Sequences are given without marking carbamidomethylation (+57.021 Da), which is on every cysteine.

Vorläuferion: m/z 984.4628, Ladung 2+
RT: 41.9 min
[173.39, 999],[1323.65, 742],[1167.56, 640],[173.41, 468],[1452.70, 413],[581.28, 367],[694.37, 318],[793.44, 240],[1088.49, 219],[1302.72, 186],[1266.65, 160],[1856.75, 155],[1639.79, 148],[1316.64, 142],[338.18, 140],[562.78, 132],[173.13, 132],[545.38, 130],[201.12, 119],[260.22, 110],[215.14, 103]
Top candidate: SLEDAEGVDCVVLGWYR - high, 99%
Elemental formula: C86H130N22O29S
Theoretical neutral mass: 1966.9095 Da
Bond coverage: 8 of 16
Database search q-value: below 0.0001
Source protein: Putative hydrolase YutF (yutF, A0A0D8FXI2)
Location: 106-122
Taxon: Ferrimicrobium acidiphilum
Annotation: 338.18 [y2] | 581.28 [y4] | 694.37 [y5] | 793.44 [y6] | 1167.56 [y9] | 1323.65 [y11] | 1452.70 [y12] | 201.12 [b2] | 173.13 [a2]

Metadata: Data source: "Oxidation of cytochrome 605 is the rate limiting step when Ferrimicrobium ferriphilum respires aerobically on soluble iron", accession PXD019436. The sample originates from Ferrimicrobium acidiphilum DSM 19497. Sample details: run type: fraction series; strain: DSM 19497; material: cells; fraction: basic reverse phase fraction 10. The digestion used trypsin. Fragmentation by HCD; spectra measured on Orbitrap Fusion.